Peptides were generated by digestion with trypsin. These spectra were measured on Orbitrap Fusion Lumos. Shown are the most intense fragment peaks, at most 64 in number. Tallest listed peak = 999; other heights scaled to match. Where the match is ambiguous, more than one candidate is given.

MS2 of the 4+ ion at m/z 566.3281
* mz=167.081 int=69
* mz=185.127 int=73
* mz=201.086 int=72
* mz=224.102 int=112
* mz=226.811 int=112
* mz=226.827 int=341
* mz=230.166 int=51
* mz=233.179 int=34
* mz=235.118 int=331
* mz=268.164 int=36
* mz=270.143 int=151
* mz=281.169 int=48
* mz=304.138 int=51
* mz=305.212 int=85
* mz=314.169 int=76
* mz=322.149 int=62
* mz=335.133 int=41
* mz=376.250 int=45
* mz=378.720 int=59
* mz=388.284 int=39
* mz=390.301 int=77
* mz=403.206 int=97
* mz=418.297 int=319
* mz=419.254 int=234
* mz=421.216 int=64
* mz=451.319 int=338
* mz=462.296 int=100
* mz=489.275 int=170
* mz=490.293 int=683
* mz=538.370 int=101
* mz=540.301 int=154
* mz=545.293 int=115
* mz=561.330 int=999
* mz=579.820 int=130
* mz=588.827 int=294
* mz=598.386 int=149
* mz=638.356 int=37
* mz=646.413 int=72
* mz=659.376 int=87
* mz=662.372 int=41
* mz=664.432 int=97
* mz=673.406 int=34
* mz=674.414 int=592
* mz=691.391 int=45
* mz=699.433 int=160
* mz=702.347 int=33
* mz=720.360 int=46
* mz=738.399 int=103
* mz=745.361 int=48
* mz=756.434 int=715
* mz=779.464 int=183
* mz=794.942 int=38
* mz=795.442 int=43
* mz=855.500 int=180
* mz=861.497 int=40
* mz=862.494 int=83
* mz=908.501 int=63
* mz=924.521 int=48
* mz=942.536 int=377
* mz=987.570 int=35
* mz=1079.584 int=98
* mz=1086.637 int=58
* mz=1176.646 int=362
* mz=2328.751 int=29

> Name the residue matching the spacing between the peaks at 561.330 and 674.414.
That is a gap of 113.084, so it matches leucine or isoleucine (L/I) (residue mass 113.084).

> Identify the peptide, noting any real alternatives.
[TMTpro]-NAALLAEVPHSVPAVTVNR
Chance of being right: 99%

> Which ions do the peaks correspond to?
ion	m/z
internal-AL	185.127
internal-AE	201.086
internal-PH	235.118
internal-VPA	268.164
internal-PHS-H2O	304.138
tag ion	305.212
internal-LAE	314.169
internal-PHS	322.149
y7^2+	378.720
b1	419.254
internal-VPHS	421.216
a2	462.296
y4	489.275
b2	490.293
y10^2+	540.301
b3	561.330
y11-H2O^2+	579.820
y11^2+	588.827
y12^2+	638.356
y6	659.376
b4	674.414
y14^2+	738.399
y7	756.434
y15^2+	794.942
y15^2+ isotope	795.442
y8	855.500
y9-H2O	924.521
y9	942.536
b7	987.570
y10	1079.584
b8	1086.637
y11	1176.646

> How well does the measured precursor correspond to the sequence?
We calculate m/z 566.3277, so the error is +0.7 ppm.

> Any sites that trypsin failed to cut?
No, none.

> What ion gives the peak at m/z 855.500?
That's y8 at m/z 855.500, in other words the last 8 residues (VPAVTVNR), charge 1+.

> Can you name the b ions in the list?
b1, b2, b3, b4, b7 and b8.